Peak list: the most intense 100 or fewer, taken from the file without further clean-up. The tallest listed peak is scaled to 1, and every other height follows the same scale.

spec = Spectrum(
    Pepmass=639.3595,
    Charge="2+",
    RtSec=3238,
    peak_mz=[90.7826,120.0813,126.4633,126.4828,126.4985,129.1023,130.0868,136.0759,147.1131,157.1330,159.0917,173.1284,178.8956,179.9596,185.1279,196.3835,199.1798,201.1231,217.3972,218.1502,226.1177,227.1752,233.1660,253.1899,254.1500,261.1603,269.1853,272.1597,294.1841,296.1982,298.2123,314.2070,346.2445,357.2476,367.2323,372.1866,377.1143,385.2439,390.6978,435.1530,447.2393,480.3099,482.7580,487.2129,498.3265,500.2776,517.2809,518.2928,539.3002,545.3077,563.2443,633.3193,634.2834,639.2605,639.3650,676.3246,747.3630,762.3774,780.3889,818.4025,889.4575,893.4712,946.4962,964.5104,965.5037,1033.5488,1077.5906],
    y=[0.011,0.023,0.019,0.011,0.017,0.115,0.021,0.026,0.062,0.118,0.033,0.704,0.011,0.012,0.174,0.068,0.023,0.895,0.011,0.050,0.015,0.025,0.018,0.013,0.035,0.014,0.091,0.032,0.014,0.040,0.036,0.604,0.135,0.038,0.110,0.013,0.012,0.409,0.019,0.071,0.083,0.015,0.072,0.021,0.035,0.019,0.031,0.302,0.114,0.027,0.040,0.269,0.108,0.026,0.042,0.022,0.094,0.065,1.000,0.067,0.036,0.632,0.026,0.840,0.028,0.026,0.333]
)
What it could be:
1. SLLAIFDGDKAK (high, 99%)
PTMs: none
Chemical formula: C58H96N14O18
Mass error: +1.4 ppm
Matched intensity: 88%
Source protein: Adenylate kinase (ADK1, A0A8S9A1C4)
Neutral mass: 1276.704 Da
Order taken from the database: S1-L2, G8-D9
Peak annotations:
y1: 147.1131
y2: 218.1502
y3: 346.2445
y5: 518.2928
y6: 633.3193
y7: 780.3889
y7++: 390.6978
y8: 893.4712
y8++: 447.2393
y9: 964.5104
y9++: 482.7580
y10: 1077.5906
y10++: 539.3002
b2: 201.1231
b3: 314.2070
b4: 385.2439
b5: 498.3265
y1-H2O: 129.1023
y1-NH3: 130.0868
y5-H2O: 500.2776
y7-H2O: 762.3774
y9-H2O: 946.4962
b3-H2O: 296.1982
b4-H2O: 367.2323
a2: 173.1284
a4: 357.2476
LA-CO internal: 157.1330
LA internal: 185.1279
LL-CO internal: 199.1798
LL internal: 227.1752
IF-CO internal: 233.1660
IF internal: 261.1603
LLA internal: 298.2123
GDKA internal: 372.1866
FDGD internal: 435.1530
imm F: 120.0813

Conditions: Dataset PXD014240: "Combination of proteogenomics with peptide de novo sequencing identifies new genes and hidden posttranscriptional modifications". The sample was sourced from Sordaria macrospora. Recorded for this sample: strain: R19027 (wild type); genotype: wild type; genome: PRJNA391581; material: mycelium; time: 7 days; medium: BMM liquid medium; method: trypsin digestion, pH 8. Digestion was done with trypsin.